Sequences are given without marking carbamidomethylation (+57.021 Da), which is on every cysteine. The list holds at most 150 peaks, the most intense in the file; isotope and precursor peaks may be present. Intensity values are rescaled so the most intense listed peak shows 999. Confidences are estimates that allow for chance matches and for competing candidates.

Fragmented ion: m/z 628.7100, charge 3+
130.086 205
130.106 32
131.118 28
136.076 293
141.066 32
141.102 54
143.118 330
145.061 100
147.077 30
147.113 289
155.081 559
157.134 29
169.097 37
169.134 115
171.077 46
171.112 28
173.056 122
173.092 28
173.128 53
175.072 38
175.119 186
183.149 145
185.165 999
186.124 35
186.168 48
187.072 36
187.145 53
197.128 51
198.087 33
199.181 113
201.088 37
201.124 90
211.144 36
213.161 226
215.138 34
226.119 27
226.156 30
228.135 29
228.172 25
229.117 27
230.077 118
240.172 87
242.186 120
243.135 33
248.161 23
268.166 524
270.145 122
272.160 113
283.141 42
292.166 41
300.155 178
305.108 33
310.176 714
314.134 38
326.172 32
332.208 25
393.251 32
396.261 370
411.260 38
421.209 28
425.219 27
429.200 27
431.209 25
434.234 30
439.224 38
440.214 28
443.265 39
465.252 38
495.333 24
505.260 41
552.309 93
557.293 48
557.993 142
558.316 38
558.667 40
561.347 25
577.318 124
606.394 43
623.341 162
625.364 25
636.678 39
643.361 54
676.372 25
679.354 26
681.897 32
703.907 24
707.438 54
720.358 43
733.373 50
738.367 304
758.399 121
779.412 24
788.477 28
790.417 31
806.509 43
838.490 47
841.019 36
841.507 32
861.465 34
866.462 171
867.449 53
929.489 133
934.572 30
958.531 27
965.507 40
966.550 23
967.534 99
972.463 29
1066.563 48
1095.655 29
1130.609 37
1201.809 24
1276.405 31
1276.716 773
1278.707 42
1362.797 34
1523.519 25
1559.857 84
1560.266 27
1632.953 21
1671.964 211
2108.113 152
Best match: VLPGLKPLTVKDALEYK
Confidence in the match: 99%
Elemental formula: C89H150N20O24
Theoretical neutral mass: 1883.1132 Da
Bond coverage: 9 of 16
Precursor neutral mass: 1883.108 Da
Order taken from the database: V1-L2, P3-K6, P7-V10
Annotated peaks: y1-NH3 at 130.086; imm Y at 136.076; int(GL-CO) at 143.118; y2-NH3^2 at 147.077; y1 at 147.113; int(PG) at 155.081; int(GL) at 171.112; int(TV-CO) at 173.128; int(LP-CO) at 183.149; a2 at 185.165; a2 13C at 186.168; int(DA) at 187.072; int(LT-CO) at 187.145; int(LT-H2O) at 197.128; int(TV) at 201.124; int(LP) at 211.144; b2 at 213.161; int(LT) at 215.138; int(KP) at 226.156; int(VK) at 228.172; int(LK) at 242.186; int(LE) at 243.135; int(LPG) at 268.166; y2-H2O at 292.166; int(DAL) at 300.155; y2 at 310.176; int(PGLK) at 396.261; int(PLTV) at 411.260; y3-H2O at 421.209; y7-NH3^2 at 425.219; int(DALE) at 429.200; y3 at 439.224; y4 at 552.309; y15^3 at 557.993; int(PGLKPL) at 606.394; y5 at 623.341; y6-H2O at 720.358; y6 at 738.367; y7 at 866.462; y11 at 1276.716; y15 at 1671.964

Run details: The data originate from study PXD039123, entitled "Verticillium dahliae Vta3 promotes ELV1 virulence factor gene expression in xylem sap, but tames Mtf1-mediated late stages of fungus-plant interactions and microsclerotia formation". Organism of origin: Verticillium dahliae JR2. Sample conditions: strain: JR2; material: mycelium; medium: potato dextrose medium; time: 5 days growth; extract: GFP-Trap pull-down eluate. Cleavage enzyme: trypsin. Spectra were acquired on Q Exactive HF. These are deconvoluted peaks, so an ion of higher charge, the precursor included, can appear at its 1+ m/z.